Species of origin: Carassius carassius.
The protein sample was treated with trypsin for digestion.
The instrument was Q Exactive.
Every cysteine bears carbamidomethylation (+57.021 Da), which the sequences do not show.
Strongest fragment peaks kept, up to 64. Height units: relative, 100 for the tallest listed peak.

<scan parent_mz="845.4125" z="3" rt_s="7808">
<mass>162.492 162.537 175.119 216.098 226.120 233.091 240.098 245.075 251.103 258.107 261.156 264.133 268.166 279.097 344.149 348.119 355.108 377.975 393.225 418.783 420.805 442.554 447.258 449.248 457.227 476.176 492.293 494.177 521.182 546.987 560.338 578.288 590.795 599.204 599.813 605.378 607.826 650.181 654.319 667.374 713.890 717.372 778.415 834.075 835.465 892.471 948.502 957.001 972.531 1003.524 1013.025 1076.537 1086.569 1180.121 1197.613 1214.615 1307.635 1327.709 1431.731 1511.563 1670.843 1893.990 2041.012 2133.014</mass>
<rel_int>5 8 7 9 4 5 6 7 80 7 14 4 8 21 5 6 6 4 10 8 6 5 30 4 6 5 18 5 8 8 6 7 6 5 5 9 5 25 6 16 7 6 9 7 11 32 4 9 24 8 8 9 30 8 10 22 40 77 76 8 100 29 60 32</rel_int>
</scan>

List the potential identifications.
DYSQEQIDEVLQNHTEIVFAR - 0.99

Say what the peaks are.
| m/z | ion |
|---|---|
| 175.119 | y1 |
| 216.098 | int. SQ |
| 240.098 | int. QE-18 |
| 245.075 | int. DE |
| 251.103 | a2 |
| 258.107 | int. QE |
| 279.097 | b2 |
| 348.119 | b3-18 |
| 393.225 | y3 |
| 457.227 | int. IDEV |
| 476.176 | b4-18 |
| 492.293 | y4 |
| 605.378 | y5 |
| 607.826 | y10^2+ |
| 713.890 | y12^2+ |
| 778.415 | y13^2+ |
| 835.465 | y7 |
| 892.471 | y15^2+ |
| 972.531 | y8 |
| 1076.537 | y18-17^2+ |
| 1086.569 | y9 |
| 1197.613 | y10-17 |
| 1214.615 | y10 |
| 1327.709 | y11 |
| 1670.843 | y14 |
| 1893.990 | y16-18 |
| 2041.012 | y17 |

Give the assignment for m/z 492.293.
For m/z 492.293, the assignment is y4: the last 4 residues (VFAR), charge 1+.